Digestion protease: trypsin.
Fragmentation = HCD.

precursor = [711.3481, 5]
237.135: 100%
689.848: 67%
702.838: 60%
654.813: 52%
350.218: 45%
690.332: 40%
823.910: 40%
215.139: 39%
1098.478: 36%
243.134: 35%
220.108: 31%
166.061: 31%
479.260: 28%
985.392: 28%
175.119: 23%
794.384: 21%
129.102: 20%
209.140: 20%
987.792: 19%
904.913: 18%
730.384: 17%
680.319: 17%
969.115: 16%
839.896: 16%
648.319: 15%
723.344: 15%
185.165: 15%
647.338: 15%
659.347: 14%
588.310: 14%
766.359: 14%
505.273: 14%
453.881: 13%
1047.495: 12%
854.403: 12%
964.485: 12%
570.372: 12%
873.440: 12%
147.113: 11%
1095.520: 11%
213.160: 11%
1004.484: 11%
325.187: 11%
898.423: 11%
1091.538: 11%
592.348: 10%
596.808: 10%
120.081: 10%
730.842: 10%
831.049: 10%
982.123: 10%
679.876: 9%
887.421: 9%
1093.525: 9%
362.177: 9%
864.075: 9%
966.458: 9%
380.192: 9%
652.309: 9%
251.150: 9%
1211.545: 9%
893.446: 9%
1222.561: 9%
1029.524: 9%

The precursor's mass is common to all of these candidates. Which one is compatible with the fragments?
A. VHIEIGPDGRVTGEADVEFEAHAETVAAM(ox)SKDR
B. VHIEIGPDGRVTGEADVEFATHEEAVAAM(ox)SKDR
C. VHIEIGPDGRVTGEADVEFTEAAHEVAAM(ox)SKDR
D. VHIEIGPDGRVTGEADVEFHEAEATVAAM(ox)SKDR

The answer is VHIEIGPDGRVTGEADVEFATHEEAVAAM(ox)SKDR, option B.

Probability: 99%
Assignments:
  120.081 imm F
  175.119 y1
  209.140 a2
  237.135 b2
  325.187 b6²⁺
  350.218 b3
  362.177 y6²⁺
  380.192 int. HIE
  453.881 y12³⁺
  479.260 b4
  505.273 y4
  588.310 y5-CH4SO
  592.348 b5
  648.319 y12-CH4SO²⁺
  652.309 y5
  659.347 y6-CH4SO
  680.319 y12²⁺
  723.344 y6
  730.384 y7-CH4SO
  730.842 y13²⁺
  766.359 y14²⁺
  794.384 y7
  823.910 b16²⁺
  839.896 y15²⁺
  873.440 b17²⁺
  887.421 b25³⁺
  893.446 y8
  964.485 y9
  987.792 y28³⁺
  1029.524 y10-CH4SO
  1093.525 y10
  1222.561 y11